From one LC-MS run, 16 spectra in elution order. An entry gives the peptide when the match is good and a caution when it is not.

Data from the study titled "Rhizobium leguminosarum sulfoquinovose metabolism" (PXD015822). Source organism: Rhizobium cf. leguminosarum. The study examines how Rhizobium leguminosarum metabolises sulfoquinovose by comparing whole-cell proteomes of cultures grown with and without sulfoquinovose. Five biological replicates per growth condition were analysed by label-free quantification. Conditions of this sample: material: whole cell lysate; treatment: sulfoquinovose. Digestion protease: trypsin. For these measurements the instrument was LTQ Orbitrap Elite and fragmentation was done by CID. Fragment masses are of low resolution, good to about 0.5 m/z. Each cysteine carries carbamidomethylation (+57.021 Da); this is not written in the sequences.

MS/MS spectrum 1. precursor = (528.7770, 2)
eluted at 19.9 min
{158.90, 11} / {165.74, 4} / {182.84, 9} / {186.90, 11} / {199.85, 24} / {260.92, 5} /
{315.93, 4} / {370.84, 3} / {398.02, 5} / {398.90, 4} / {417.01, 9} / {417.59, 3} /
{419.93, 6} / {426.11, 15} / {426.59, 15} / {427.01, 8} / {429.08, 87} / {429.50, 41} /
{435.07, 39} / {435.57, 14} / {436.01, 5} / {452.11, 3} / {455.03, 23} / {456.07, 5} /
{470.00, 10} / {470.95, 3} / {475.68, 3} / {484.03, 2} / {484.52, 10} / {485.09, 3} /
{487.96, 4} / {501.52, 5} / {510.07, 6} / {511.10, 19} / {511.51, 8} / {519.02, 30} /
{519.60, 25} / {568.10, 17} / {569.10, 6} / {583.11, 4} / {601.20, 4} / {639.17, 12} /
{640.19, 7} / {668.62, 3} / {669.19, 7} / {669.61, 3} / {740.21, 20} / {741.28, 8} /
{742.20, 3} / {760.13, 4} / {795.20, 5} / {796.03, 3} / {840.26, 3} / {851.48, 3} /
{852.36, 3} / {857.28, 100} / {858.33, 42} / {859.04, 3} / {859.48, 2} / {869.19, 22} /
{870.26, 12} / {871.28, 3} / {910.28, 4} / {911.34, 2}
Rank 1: SVETALGHGGK selected as M+1 (prob. 90%)
Mods: none
Monoisotopic mass: 1054.5407 Da
Ions assigned: 158.90 -> a2 | 186.90 -> b2 | 260.92 -> y3 | 315.93 -> b3 | 398.02 -> y4 | 417.01 -> b4 | 426.11 -> y9-H2O^2 | 435.07 -> y9^2 | 455.03 -> y5 | 456.07 -> y5 iso1 | 470.00 -> b5-H2O | 470.95 -> b5-H2O iso1 | 484.52 -> y10^2 | 487.96 -> b5 | 519.02 -> precursor-H2O^2 | 568.10 -> y6 | 569.10 -> y6 iso1 | 583.11 -> b6-H2O | 601.20 -> b6 | 639.17 -> y7 | 740.21 -> y8 | 741.28 -> y8 iso1 | 795.20 -> b8 | 796.03 -> b8 iso1 | 869.19 -> y9 | 870.26 -> y9 iso1

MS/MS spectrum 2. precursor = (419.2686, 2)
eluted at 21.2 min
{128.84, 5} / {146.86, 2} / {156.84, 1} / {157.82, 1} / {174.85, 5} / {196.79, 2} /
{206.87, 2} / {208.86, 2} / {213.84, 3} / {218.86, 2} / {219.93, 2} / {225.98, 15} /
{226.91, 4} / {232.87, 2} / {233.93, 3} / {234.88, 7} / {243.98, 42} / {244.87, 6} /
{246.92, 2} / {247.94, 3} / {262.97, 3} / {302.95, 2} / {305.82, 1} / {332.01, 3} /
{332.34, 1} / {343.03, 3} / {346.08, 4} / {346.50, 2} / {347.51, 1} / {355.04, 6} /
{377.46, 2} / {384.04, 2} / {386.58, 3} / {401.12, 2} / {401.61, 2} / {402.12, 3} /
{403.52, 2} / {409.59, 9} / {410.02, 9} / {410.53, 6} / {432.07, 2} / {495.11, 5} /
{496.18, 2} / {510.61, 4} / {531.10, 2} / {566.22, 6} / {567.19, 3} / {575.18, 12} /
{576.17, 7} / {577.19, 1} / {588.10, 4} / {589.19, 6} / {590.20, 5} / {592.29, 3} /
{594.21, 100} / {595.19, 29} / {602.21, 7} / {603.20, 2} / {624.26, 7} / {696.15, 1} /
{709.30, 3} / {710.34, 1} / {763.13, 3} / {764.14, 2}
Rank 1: GRPLAVPK (prob. 30%)
Ions assigned: 146.86 -> y1 | 213.84 -> b2 | 225.98 -> y2-H2O | 243.98 -> y2 | 343.03 -> y3 | 410.02 -> precursor-H2O^2 | 495.11 -> b5 | 594.21 -> b6 | 595.19 -> b6 iso1 | 624.26 -> y6

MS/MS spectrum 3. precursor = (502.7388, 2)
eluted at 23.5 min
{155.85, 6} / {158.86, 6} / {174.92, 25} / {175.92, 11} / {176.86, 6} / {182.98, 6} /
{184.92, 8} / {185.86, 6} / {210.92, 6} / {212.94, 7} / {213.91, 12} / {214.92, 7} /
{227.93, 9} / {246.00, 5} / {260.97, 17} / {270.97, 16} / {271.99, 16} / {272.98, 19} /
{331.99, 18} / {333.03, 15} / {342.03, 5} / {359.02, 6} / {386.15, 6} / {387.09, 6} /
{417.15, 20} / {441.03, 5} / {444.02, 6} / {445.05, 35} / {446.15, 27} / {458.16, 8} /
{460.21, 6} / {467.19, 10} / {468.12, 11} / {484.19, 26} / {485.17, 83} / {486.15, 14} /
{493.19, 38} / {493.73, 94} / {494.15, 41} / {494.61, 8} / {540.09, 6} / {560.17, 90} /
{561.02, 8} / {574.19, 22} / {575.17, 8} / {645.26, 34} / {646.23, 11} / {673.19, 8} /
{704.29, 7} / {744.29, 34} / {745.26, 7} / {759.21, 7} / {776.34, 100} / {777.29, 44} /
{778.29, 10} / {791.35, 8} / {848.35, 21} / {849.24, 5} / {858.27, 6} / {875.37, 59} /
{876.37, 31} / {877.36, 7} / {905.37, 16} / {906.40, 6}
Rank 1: MEAIPSDNK (prob. 60%)
Ions assigned: 260.97 -> b2 or y2 | 331.99 -> b3 | 359.02 -> y3-NH3 | 417.15 -> a4 | 445.05 -> b4 | 493.73 -> precursor-H2O^2 | 560.17 -> y5 | 561.02 -> y5 iso1 | 673.19 -> y6 | 744.29 -> y7 | 745.26 -> y7 iso1 | 858.27 -> b8

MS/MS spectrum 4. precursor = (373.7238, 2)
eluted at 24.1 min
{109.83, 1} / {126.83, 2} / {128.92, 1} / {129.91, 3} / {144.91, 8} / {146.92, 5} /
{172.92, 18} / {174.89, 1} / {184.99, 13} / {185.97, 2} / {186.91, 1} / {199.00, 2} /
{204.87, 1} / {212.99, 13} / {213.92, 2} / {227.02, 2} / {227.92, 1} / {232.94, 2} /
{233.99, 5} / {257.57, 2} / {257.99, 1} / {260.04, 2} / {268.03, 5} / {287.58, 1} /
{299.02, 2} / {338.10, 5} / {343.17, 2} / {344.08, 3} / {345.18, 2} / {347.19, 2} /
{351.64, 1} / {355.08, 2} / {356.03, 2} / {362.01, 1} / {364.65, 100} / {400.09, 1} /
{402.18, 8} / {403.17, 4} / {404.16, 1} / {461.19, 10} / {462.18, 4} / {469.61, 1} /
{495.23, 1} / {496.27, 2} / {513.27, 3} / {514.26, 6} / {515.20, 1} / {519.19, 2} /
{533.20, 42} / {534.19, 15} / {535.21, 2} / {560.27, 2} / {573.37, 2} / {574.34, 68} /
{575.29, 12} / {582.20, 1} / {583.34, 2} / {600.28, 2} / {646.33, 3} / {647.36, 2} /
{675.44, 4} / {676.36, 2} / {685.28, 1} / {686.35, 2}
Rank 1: ATLNLSK (prob. 90%)
Mods: none
Monoisotopic mass: 745.4334 Da
Ions assigned: 144.91 -> a2 | 146.92 -> y1 | 172.92 -> b2 | 233.99 -> y2 | 268.03 -> b3-H2O | 338.10 -> y6^2 | 364.65 -> precursor-H2O^2 | 461.19 -> y4 | 462.18 -> y4 iso1 | 513.27 -> b5 | 574.34 -> y5 | 575.29 -> y5 iso1 | 600.28 -> b6 | 675.44 -> y6 | 676.36 -> y6 iso1

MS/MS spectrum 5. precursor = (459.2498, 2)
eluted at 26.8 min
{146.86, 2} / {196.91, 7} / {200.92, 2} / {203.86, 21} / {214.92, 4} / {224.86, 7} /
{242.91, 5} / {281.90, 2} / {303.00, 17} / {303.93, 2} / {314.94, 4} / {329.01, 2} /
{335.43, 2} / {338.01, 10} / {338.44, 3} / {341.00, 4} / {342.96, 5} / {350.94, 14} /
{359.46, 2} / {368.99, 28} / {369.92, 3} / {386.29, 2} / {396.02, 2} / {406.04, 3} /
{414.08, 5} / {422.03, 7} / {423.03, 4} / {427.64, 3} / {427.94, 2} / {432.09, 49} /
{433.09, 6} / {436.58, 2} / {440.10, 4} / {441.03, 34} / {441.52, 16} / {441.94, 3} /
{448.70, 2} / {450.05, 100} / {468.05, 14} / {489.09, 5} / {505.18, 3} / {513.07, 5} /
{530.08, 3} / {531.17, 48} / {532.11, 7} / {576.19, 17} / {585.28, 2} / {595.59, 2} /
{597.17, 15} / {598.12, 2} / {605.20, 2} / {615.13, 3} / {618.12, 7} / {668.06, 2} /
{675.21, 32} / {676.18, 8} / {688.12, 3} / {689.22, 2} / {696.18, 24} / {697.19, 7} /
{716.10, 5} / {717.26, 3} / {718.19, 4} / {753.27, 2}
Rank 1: EIGSVEVGK (prob. 98%)
Mods: none
Monoisotopic mass: 916.4866 Da
Ions assigned: 203.86 -> y2 | 214.92 -> a2 | 242.91 -> b2 | 281.90 -> b3-H2O | 303.00 -> y3 | 338.01 -> y7^2 | 368.99 -> b4-H2O | 369.92 -> b4-H2O iso1 | 414.08 -> y4-H2O | 432.09 -> y4 | 433.09 -> y4 iso1 | 450.05 -> precursor-H2O^2 | 468.05 -> b5-H2O | 513.07 -> y5-H2O | 531.17 -> y5 | 532.11 -> y5 iso1 | 597.17 -> b6-H2O | 598.12 -> b6-H2O iso1 | 615.13 -> b6 | 618.12 -> y6 | 675.21 -> y7 | 676.18 -> y7 iso1 | 696.18 -> b7-H2O | 697.19 -> b7-H2O iso1

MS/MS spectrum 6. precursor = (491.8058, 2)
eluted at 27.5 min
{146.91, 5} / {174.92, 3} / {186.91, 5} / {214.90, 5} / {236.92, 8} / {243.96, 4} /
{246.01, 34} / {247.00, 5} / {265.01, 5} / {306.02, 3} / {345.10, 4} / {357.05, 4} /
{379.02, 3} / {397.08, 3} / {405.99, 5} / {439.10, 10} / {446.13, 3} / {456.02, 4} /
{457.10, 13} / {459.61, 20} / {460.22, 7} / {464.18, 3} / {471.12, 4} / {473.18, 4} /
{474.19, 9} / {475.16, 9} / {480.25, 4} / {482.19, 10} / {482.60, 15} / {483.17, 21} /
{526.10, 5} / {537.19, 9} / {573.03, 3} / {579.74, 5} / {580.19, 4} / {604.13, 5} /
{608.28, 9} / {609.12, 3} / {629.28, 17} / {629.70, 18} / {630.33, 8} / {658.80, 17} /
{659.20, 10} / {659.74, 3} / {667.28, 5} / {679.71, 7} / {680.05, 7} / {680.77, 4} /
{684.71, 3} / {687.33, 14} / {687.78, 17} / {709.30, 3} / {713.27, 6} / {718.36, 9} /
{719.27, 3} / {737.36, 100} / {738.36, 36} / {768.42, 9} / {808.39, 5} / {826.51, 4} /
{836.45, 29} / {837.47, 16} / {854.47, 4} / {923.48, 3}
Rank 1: RIPLGAEVK (prob. 85%)
Mods: none
Monoisotopic mass: 981.5971 Da
Ions assigned: 146.91 -> y1 | 246.01 -> y2 | 446.13 -> y4 | 480.25 -> b4 | 482.60 -> precursor-H2O^2 | 537.19 -> b5 | 608.28 -> b6 | 609.12 -> b6 iso1 | 709.30 -> a7 | 713.27 -> y7 | 737.36 -> b7 | 738.36 -> b7 iso1 | 826.51 -> y8 | 836.45 -> b8 | 837.47 -> b8 iso1

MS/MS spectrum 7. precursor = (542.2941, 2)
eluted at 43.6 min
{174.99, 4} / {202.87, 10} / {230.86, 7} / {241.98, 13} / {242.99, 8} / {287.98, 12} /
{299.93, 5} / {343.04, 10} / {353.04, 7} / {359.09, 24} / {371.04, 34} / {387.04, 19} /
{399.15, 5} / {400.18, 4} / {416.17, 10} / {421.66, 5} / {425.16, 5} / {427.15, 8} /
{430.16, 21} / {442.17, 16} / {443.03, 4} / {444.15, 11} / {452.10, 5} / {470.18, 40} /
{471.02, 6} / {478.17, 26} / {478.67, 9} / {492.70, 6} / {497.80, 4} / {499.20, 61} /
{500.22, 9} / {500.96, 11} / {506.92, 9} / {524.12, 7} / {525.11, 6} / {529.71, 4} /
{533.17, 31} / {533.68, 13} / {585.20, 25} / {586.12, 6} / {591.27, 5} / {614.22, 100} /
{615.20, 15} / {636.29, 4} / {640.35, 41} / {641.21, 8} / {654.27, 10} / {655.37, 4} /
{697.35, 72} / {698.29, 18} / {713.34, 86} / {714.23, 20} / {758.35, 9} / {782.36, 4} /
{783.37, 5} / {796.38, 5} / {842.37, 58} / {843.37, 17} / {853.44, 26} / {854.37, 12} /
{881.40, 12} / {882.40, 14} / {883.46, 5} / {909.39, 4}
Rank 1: AGIEVDPNLR (prob. 98%)
Mods: none
Monoisotopic mass: 1082.5720 Da
Ions assigned: 174.99 -> y1 | 241.98 -> b3 | 287.98 -> y2 | 343.04 -> a4 | 353.04 -> b4-H2O | 371.04 -> b4 | 421.66 -> y7^2 | 442.17 -> a5 | 452.10 -> b5-H2O | 470.18 -> b5 | 471.02 -> b5 iso1 | 478.17 -> y8^2 | 499.20 -> y4 | 500.22 -> y4 iso1 | 506.92 -> y9^2 | 533.17 -> precursor-H2O^2 | 585.20 -> b6 | 586.12 -> b6 iso1 | 614.22 -> y5 | 615.20 -> y5 iso1 | 654.27 -> a7 | 713.34 -> y6 | 714.23 -> y6 iso1 | 796.38 -> b8 | 842.37 -> y7 | 843.37 -> y7 iso1 | 881.40 -> a9 | 909.39 -> b9

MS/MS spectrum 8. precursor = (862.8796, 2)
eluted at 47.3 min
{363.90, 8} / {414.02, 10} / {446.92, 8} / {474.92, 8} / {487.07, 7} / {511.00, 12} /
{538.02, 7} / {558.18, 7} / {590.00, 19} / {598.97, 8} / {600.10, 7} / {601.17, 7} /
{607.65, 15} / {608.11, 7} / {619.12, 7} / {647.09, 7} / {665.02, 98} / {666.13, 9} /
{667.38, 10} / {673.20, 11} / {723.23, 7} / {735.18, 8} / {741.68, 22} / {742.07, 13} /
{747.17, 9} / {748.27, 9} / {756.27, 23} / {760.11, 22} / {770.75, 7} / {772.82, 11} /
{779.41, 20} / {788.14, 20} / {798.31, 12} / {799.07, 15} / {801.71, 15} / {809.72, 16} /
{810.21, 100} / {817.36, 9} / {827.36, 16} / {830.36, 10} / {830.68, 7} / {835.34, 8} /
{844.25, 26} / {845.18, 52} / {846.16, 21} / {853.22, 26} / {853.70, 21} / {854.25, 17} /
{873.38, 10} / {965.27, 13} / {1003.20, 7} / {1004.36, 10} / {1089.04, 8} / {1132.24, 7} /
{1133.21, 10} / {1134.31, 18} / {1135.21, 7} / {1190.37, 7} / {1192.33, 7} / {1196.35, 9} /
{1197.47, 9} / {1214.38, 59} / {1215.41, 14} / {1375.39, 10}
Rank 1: not identified

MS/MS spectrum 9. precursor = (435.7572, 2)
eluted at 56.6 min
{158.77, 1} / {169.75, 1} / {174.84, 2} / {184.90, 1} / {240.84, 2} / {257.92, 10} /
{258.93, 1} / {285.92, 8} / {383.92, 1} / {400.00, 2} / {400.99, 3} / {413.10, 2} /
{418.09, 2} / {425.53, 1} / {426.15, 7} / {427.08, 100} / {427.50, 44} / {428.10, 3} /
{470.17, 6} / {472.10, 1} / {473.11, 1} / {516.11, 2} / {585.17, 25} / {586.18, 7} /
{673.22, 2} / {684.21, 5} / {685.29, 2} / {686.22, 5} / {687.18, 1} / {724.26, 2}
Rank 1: WVDPILK (prob. 45%)
Ions assigned: 257.92 -> a2 | 285.92 -> b2 | 400.99 -> b3 | 427.08 -> precursor-H2O^2 | 427.50 -> precursor-NH3^2 | 470.17 -> y4 | 585.17 -> y5 | 586.18 -> y5 iso1 | 684.21 -> y6 | 685.29 -> y6 iso1 | 724.26 -> b6

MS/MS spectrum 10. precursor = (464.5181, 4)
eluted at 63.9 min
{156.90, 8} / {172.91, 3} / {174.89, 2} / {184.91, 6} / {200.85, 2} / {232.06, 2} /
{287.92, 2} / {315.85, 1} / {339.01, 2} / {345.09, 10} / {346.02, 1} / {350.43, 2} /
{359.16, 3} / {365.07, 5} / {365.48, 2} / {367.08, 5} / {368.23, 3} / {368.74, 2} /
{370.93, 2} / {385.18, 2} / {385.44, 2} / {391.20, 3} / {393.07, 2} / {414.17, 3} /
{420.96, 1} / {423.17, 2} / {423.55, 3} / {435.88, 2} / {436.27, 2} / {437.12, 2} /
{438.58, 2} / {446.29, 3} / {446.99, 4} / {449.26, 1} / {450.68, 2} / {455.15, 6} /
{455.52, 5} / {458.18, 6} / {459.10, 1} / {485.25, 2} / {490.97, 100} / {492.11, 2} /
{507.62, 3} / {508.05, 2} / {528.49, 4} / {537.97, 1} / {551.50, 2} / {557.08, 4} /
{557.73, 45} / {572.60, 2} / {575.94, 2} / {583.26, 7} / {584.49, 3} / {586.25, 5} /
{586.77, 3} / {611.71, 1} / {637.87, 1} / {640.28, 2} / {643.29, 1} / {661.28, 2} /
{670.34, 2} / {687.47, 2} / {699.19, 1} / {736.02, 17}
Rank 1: none found

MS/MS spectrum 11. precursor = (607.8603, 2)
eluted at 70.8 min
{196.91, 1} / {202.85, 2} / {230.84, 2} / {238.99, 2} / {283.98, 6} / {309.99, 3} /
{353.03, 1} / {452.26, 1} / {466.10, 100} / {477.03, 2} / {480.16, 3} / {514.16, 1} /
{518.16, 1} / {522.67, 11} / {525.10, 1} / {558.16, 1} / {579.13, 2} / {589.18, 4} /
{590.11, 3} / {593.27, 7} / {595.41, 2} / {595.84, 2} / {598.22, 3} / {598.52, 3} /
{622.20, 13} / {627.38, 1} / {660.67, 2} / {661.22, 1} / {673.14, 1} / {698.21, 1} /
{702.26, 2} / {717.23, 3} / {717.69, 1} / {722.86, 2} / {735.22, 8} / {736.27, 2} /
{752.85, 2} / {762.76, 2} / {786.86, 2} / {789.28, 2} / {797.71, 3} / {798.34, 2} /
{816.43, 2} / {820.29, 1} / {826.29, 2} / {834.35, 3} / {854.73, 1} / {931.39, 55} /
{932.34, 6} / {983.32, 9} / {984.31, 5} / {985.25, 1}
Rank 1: LGIPVLPYSQK (prob. 95%)
Mods: none
Monoisotopic mass: 1213.7071 Da
Ions assigned: 283.98 -> b3 | 466.10 -> y8^2 | 480.16 -> b5 | 522.67 -> y9^2 | 593.27 -> b6 | 622.20 -> y5 | 717.23 -> y6-H2O | 735.22 -> y6 | 736.27 -> y6 iso1 | 834.35 -> y7 | 931.39 -> y8 | 932.34 -> y8 iso1

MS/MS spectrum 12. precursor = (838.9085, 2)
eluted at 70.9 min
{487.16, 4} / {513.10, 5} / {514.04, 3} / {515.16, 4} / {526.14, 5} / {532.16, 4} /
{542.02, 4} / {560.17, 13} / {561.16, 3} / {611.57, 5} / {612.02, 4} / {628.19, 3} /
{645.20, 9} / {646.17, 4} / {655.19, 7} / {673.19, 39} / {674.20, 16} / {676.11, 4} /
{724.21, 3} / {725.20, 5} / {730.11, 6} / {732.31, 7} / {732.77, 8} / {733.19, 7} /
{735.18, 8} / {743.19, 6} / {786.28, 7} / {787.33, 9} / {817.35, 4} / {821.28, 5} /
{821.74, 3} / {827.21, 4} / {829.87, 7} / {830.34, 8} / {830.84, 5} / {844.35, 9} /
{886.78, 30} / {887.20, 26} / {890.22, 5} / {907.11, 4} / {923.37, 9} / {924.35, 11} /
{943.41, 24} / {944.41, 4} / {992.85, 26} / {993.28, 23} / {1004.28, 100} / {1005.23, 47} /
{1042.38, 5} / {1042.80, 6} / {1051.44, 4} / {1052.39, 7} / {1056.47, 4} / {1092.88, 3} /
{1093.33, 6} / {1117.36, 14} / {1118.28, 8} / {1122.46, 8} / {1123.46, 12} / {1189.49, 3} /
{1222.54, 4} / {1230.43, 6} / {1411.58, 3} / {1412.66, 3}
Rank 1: FGEILLPGDEDTQSR (prob. 85%)
Mods: none
Monoisotopic mass: 1675.8053 Da
Ions assigned: 532.16 -> a5 | 560.17 -> b5 | 561.16 -> b5 iso1 | 645.20 -> a6 | 655.19 -> b6-H2O | 673.19 -> b6 | 674.20 -> b6 iso1 | 735.18 -> y6 | 829.87 -> precursor-H2O^2 | 890.22 -> y8-NH3 | 924.35 -> b9-H2O | 1004.28 -> y9 | 1005.23 -> y9 iso1 | 1117.36 -> y10 | 1118.28 -> y10 iso1 | 1230.43 -> y11

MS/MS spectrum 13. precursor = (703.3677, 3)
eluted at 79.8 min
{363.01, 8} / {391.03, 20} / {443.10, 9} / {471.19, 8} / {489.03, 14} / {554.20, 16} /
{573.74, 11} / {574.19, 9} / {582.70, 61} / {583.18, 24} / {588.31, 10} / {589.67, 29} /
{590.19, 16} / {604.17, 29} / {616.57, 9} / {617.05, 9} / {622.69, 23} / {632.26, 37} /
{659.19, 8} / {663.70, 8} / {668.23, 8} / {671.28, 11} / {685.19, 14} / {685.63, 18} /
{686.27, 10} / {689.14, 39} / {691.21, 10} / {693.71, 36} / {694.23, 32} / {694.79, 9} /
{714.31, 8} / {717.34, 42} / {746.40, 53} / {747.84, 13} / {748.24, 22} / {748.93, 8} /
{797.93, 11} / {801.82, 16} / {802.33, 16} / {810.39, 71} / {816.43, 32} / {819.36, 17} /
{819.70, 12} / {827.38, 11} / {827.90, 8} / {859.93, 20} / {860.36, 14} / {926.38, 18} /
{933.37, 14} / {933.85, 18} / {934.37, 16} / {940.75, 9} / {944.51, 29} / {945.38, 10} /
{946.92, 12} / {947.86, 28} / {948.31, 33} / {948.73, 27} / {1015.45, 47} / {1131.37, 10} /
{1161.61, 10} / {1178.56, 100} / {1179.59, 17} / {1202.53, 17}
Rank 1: ELFVQDLVGGAEEGHALPAR (prob. 90%)
Mods: none
Monoisotopic mass: 2107.0698 Da
Ions assigned: 471.19 -> b4-H2O | 554.20 -> y11^2 | 573.74 -> y17^3 or y12-H2O^2 | 582.70 -> y12^2 | 632.26 -> y13^2 | 689.14 -> y14^2 | 694.23 -> b13^2 | 746.40 -> y15^2 | 810.39 -> y16^2 | 827.38 -> b7-H2O or b16^2 | 859.93 -> y17^2 | 933.85 -> y18^2 | 944.51 -> b8 | 945.38 -> b8 iso1

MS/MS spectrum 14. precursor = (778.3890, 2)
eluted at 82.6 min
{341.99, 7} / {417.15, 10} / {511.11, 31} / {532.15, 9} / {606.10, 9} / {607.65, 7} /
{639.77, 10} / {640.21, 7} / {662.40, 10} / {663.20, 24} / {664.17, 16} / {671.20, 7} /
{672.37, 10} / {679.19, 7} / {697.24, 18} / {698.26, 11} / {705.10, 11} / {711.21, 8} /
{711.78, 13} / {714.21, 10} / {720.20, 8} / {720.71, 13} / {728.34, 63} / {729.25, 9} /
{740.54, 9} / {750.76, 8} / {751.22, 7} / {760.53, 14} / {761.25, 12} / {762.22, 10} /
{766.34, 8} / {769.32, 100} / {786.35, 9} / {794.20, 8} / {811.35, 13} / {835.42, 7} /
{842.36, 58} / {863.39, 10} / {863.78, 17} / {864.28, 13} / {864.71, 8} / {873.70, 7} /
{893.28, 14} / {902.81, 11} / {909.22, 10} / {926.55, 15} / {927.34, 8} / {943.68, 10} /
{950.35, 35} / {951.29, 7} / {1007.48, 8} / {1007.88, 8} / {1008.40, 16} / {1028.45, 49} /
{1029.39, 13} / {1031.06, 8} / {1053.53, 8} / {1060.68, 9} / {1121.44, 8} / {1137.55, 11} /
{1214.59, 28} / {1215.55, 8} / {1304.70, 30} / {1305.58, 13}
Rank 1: QGGVWWNPVDIER (prob. 80%)
Ions assigned: 341.99 -> b4 | 417.15 -> y3 | 511.11 -> b5-NH3 | 532.15 -> y4 | 607.65 -> y9^2 | 697.24 -> b6-NH3 | 714.21 -> b6 | 728.34 -> y6 | 729.25 -> y6 iso1 | 769.32 -> precursor-H2O^2 | 811.35 -> b7-NH3 | 842.36 -> y7 | 1007.48 -> b9-NH3 | 1028.45 -> y8 | 1029.39 -> y8 iso1 | 1121.44 -> b10-H2O | 1214.59 -> y9 | 1215.55 -> y9 iso1

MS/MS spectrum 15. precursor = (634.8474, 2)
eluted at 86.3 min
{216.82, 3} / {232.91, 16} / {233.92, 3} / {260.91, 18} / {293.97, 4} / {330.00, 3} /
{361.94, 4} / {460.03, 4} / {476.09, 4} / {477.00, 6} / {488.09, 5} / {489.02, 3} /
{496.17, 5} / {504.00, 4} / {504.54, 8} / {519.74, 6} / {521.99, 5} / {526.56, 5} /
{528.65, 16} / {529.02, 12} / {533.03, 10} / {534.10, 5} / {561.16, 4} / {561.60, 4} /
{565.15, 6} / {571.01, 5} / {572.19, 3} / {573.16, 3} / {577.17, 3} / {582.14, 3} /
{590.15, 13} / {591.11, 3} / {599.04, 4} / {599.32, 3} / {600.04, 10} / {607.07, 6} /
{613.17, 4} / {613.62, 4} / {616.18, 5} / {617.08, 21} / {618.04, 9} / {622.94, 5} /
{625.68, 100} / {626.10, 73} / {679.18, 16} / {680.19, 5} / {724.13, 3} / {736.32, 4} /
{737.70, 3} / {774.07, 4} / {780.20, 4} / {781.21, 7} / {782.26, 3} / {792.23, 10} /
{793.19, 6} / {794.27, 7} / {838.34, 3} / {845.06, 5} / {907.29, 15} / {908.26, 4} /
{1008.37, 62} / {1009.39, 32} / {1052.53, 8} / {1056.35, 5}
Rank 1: FLTDLNSALFK (prob. 90%)
Mods: none
Monoisotopic mass: 1267.6812 Da
Ions assigned: 232.91 -> a2 | 260.91 -> b2 | 293.97 -> y2 | 361.94 -> b3 | 477.00 -> b4 | 504.54 -> y9^2 | 561.16 -> y10^2 | 565.15 -> y5 | 590.15 -> b5 | 591.11 -> b5 iso1 | 625.68 -> precursor-H2O^2 | 679.18 -> y6 | 680.19 -> y6 iso1 | 792.23 -> y7 | 793.19 -> y7 iso1 | 907.29 -> y8 | 908.26 -> y8 iso1 | 1008.37 -> y9 | 1009.39 -> y9 iso1

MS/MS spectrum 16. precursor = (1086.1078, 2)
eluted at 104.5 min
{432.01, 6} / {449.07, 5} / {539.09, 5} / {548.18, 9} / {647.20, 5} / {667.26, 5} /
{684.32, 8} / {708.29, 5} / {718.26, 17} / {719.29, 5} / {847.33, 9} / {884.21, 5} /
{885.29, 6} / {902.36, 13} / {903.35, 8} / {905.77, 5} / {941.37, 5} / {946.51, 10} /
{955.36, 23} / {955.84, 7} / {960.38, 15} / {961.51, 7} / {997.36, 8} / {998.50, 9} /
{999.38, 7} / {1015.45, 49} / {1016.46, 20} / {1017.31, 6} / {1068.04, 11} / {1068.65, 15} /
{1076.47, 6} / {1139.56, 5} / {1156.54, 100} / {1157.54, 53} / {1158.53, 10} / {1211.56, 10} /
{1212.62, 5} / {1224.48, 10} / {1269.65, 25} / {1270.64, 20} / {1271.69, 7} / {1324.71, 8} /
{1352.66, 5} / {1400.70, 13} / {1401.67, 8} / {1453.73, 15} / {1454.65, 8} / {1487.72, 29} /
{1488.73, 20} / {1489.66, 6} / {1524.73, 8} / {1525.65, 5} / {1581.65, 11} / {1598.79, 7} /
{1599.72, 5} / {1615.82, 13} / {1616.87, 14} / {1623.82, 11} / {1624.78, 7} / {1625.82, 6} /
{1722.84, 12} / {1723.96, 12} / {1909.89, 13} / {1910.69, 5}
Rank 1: unassigned